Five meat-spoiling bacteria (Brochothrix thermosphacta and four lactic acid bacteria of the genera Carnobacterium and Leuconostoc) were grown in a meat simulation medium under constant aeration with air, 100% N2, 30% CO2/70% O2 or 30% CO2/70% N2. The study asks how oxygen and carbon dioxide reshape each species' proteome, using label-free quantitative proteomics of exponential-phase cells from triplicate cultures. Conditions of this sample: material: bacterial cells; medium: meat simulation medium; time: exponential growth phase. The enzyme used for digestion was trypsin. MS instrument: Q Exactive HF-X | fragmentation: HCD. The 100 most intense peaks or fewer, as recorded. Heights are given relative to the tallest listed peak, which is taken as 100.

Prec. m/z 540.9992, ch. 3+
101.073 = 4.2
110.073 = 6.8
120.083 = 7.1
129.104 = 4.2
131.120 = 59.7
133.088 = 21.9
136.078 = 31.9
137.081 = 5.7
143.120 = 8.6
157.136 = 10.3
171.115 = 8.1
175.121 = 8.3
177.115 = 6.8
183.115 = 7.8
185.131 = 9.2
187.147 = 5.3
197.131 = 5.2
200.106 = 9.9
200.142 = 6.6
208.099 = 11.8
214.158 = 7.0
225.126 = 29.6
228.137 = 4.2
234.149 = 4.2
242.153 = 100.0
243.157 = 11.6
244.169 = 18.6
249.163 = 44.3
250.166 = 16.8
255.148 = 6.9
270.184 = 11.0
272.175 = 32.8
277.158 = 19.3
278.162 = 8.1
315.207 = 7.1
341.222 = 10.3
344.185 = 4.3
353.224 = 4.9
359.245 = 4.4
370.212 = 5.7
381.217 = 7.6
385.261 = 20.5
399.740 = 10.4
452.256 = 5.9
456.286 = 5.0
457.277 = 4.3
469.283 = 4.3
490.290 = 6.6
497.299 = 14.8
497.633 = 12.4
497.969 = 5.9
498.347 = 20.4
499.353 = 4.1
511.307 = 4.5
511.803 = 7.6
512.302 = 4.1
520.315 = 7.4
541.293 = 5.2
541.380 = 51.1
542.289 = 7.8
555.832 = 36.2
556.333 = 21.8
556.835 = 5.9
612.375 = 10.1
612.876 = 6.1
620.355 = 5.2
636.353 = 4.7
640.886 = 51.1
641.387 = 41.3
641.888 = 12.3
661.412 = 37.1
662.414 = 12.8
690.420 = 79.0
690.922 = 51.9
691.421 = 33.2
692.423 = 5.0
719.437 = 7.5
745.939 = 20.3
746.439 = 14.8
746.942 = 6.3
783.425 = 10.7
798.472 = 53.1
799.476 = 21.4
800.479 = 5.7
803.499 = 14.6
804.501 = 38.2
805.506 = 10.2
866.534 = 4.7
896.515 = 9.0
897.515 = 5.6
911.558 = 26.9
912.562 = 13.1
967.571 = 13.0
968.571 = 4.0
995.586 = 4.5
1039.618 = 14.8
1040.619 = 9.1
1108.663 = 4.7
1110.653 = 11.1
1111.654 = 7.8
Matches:
  LQVGLAQLHYLLPR [99%]
Mods: none
Chemical formula: C76H125N21O18
Matched intensity: 72%
Protein: GTPase HflX (hflX, A0AAW9JRV4)
Taxon: Carnobacterium maltaromaticum
Observed mass: 1619.976 Da
What each peak is: y1 = 175.121, y2 = 272.175, y3 = 385.261, y4 = 498.347, y5 = 661.412, y6 = 798.472, y6++ = 399.740, y7 = 911.558, y7++ = 456.286, y8 = 1039.618, y8++ = 520.315, y9 = 1110.653, y9++ = 555.832, y10++ = 612.375, y11++ = 640.886, y12++ = 690.420, b2 = 242.153, b3 = 341.222, y2-NH3 = 255.148, y8-NH3++ = 511.803, y13-NH3++ = 745.939, b2-NH3 = 225.126, b4-NH3 = 381.217, a2 = 214.158, GL-CO internal = 143.120, LA-CO internal = 157.136, GL internal = 171.115, LA internal = 185.131, AQ internal = 200.106, QV-CO internal = 200.142, QV internal = 228.137, YL-CO internal = 249.163, VGL internal = 270.184, YL internal = 277.158, GLAQ internal = 370.212, Imm-Q = 101.073, Imm-H = 110.073, Imm-Y = 136.078, Imm-Y 13C = 137.081, b2 13C = 243.157, YL-CO internal 13C = 250.166, YL internal 13C = 278.162, y4 13C = 499.353, y8-NH3++ 13C = 512.302, y9++ 13C = 556.333, y9++ 13C2 = 556.835, y10++ 13C = 612.876, y11++ 13C = 641.387, y11++ 13C2 = 641.888, y5 13C = 662.414, y12++ 13C = 690.922, y12++ 13C2 = 691.421, y13-NH3++ 13C = 746.439, y13-NH3++ 13C2 = 746.942, y6 13C = 799.476, y6 13C2 = 800.479, y7 13C = 912.562, y8 13C = 1040.619, y9 13C = 1111.654